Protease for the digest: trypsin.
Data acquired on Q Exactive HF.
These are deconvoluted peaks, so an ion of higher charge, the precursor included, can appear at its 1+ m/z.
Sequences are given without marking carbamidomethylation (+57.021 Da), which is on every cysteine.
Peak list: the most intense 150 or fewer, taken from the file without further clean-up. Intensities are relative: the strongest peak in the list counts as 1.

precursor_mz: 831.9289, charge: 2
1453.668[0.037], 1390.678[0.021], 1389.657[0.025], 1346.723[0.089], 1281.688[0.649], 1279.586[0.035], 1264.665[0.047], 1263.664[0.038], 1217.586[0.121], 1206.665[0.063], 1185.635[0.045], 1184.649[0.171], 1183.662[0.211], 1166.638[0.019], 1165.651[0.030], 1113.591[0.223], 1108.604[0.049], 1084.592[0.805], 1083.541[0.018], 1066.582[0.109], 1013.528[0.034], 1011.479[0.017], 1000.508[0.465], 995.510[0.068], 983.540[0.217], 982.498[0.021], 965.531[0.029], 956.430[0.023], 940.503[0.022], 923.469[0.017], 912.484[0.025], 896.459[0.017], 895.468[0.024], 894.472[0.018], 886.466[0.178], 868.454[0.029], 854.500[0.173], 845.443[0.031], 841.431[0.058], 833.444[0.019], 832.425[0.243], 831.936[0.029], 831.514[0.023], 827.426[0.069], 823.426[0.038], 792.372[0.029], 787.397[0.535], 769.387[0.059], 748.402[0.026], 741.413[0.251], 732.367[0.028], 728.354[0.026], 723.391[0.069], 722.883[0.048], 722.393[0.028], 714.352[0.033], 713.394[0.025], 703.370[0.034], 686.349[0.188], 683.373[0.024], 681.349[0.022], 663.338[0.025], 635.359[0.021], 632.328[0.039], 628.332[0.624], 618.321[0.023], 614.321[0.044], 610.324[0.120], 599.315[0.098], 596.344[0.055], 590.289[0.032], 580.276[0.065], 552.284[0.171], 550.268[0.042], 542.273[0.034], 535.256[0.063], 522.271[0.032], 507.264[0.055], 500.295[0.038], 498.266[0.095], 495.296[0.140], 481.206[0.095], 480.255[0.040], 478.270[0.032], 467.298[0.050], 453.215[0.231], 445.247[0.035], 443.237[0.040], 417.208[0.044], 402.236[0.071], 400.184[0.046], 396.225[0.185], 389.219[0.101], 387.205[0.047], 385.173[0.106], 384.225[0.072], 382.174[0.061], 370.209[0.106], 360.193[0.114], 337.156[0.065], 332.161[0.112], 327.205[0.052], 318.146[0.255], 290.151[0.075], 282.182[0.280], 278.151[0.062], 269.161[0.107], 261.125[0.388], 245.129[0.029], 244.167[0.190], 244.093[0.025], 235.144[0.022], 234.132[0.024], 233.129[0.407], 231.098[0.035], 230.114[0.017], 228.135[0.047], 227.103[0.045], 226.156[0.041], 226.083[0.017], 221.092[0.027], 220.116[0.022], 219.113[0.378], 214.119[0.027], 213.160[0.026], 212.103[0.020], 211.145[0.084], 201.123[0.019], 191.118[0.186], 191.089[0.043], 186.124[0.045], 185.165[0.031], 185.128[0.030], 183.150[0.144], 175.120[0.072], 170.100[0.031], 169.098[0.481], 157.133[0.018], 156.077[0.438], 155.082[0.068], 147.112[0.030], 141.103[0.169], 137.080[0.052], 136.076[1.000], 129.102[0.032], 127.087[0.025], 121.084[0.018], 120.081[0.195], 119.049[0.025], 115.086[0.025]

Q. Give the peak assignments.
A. y1 +H = 156.077, y2 +L = 269.161, y3 +T = 370.209, y4 +Q = 498.266, y5 +T = 599.315, y6 +S = 686.349, y7 +T = 787.397, y8 +V = 886.466, y9 +N = 1000.508, y10 +I = 1113.591, y12 +PA = 1281.688, y13^2 +Y = 722.883, b2 +FA = 219.113, b3 +Y = 382.174, b5 +PA = 550.268, y4-18 = 480.255, y7-18 = 769.387, y8-18 = 868.454, y9-18 = 982.498, y12-18 = 1263.664, y12-17 = 1264.665, a2 = 191.118, a5 = 522.271, prec^2 = 831.936, int(PAI) = 282.182, int(INV) = 327.205, int(AYP) = 332.161, int(PAIN) = 396.225, int(YPAI) = 445.247, int(PAINV) = 495.296, int(PAINVT) = 596.344, immonium F = 120.081, immonium Y = 136.076, immonium F+i = 121.084, immonium Y+i = 137.080, b2+i = 220.116, y13^2+i = 723.391

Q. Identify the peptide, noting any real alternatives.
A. FAYPAINVTSTQTLH - 0.99

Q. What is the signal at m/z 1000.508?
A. The peak at m/z 1000.508 is the ion y9, which here means the last 9 residues (NVTSTQTLH), charge 1+.